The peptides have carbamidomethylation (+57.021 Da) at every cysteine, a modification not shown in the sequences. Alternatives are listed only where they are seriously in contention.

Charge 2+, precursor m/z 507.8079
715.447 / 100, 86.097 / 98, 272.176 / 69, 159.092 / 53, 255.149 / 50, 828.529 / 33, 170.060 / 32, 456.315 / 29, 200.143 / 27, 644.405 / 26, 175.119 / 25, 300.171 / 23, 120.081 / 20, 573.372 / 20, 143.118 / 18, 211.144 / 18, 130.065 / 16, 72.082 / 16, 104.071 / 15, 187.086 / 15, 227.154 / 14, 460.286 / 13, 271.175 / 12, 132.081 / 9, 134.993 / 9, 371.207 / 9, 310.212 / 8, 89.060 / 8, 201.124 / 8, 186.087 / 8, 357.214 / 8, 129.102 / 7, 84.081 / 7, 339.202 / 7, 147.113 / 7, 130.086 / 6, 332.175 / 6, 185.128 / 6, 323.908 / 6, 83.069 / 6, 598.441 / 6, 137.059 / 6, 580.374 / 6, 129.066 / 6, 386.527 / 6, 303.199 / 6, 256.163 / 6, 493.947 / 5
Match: WLADLKIR (confidence 95%)
Modified residues: none
Calculated mass: 1013.6022 Da
Mass error: -0.9 ppm
Bonds covered: 4 of 7
Precursor neutral mass: 1013.601 Da
What each peak is:
715.447 / 100 "y6", 86.097 / 98 "imm L/I", 272.176 / 69 "a2", 159.092 / 53 "imm W", 255.149 / 50 "?", 828.529 / 33 "y7", 170.060 / 32 "?", 456.315 / 29 "?", 200.143 / 27 "?", 644.405 / 26 "y5", 175.119 / 25 "y1", 300.171 / 23 "b2", 120.081 / 20 "?", 573.372 / 20 "?", 143.118 / 18 "?", 211.144 / 18 "?", 130.065 / 16 "?", 72.082 / 16 "?", 104.071 / 15 "?", 187.086 / 15 "?", 227.154 / 14 "?", 460.286 / 13 "?", 271.175 / 12 "y2-NH3", 132.081 / 9 "?", 134.993 / 9 "?", 371.207 / 9 "b3", 310.212 / 8 "?", 89.060 / 8 "?", 201.124 / 8 "?", 186.087 / 8 "?", 357.214 / 8 "int(DLK)", 129.102 / 7 "?", 84.081 / 7 "imm K-NH3", 339.202 / 7 "?", 147.113 / 7 "?", 130.086 / 6 "?", 332.175 / 6 "?", 185.128 / 6 "int(LA)", 323.908 / 6 "?", 83.069 / 6 "?", 598.441 / 6 "?", 137.059 / 6 "?", 580.374 / 6 "?", 129.066 / 6 "?", 386.527 / 6 "?", 303.199 / 6 "?", 256.163 / 6 "?", 493.947 / 5 "?"

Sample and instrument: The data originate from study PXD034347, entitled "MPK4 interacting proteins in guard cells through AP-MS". Species: Arabidopsis thaliana. The study identifies proteins that associate with MPK4 in Arabidopsis guard cells by anti-FLAG affinity purification followed by mass spectrometry. A bait-line immunoprecipitate is compared with a wild-type control immunoprecipitate from guard-cell-enriched epidermal peels. Candidate interactors were then tested by yeast two-hybrid. 500 epidermal peels ground in buffer; anti-FLAG bead immunoprecipitation with 3xFLAG peptide elution; SDS-PAGE, in-gel trypsin digestion, ZipTip desalting; nanoLC C18 (180 min gradient) on Q Exactive Plus, DDA top10 HCD. Experimental condition: treatment: bait: anti-FLAG immunoprecipitation; extract: anti-FLAG immunoprecipitate. Digestion protease: trypsin. Which fragmentation method? HCD.